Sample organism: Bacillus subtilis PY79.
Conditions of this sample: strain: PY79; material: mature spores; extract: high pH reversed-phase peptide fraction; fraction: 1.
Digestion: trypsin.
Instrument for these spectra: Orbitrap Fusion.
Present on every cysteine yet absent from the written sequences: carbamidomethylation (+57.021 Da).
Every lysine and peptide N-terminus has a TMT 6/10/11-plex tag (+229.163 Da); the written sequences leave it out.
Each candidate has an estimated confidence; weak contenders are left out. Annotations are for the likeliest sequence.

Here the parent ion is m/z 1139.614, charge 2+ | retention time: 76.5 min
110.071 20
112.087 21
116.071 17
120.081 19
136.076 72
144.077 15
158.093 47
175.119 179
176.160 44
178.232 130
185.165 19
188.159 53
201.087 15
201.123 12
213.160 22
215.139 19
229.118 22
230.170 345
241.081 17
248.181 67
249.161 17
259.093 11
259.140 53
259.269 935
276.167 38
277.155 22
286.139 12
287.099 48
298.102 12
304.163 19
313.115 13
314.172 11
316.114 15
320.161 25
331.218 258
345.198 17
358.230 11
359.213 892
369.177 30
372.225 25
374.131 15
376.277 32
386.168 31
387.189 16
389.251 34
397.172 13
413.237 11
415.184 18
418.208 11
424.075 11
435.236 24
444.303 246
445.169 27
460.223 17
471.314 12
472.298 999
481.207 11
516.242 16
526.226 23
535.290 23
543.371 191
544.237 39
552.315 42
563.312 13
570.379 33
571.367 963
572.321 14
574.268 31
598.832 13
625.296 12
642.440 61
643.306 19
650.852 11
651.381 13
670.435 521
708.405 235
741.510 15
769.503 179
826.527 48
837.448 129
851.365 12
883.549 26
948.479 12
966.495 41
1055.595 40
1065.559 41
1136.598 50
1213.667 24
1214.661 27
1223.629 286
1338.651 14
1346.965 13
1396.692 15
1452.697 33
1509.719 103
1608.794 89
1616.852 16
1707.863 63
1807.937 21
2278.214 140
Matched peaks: 175.119 [y1 +R]; 276.167 [y2 +T]; 389.251 [y3 +L]; 552.315 [y4 +Y]; 651.381 [y5 +V]; 708.405 [y6 +G]; 837.448 [y7 +E]; 966.495 [y8 +E]; 1065.559 [y9 +V]; 1136.598 [y10 +A]; 1223.629 [y11 +S]; 1338.651 [y12 +D]; 1452.697 [y14 +GG]; 1509.719 [y15 +G]; 1608.794 [y16 +V]; 1707.863 [y17 +V]; 359.213 [b1 +E]; 472.298 [b2 +L]; 571.367 [b3 +V]; 670.435 [b4 +V]; 769.503 [b5 +V]; 826.527 [b6 +G]; 883.549 [b7 +G]; 1055.595 [b9 +GD]; 1213.667 [b11 +SA]; 158.093 [y1-NH3]; 259.140 [y2-NH3]; 372.225 [y3-NH3]; 535.290 [y4-NH3]; 948.479 [y8-H2O]; 331.218 [a1]; 444.303 [a2]; 543.371 [a3]; 642.440 [a4]; 741.510 [a5]; 2278.214 [prec]; 185.165 [LV-CO internal]; 201.123 [VE-CO internal]; 213.160 [LV internal]; 215.139 [LT internal]; 229.118 [VE internal]; 241.081 [EE-H2O internal]; 249.161 [YL-CO internal]; 259.093 [EE internal]; 277.155 [YL internal]; 286.139 [EGV internal]; 287.099 [GGGD internal]; 298.102 [EEG-H2O internal]; 316.114 [EEG internal]; 320.161 [GVY internal]; 387.189 [SAVE internal]; 415.184 [VEEG internal]; 112.087 [immonium R-NH3]; 136.076 [immonium Y]; 230.170 [tag ion]; 1214.661 [b11 isotope]
Sequence: ELVVVGGGDSAVEEGVYLTR [99%]
Modified residues: only the fixed ones
Chemical formula: C97[13C]4H165N24[15N]O34
Matched intensity: 78%
Cleavages seen: 19 of 19
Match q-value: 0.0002
Measured neutral mass: 2277.213 Da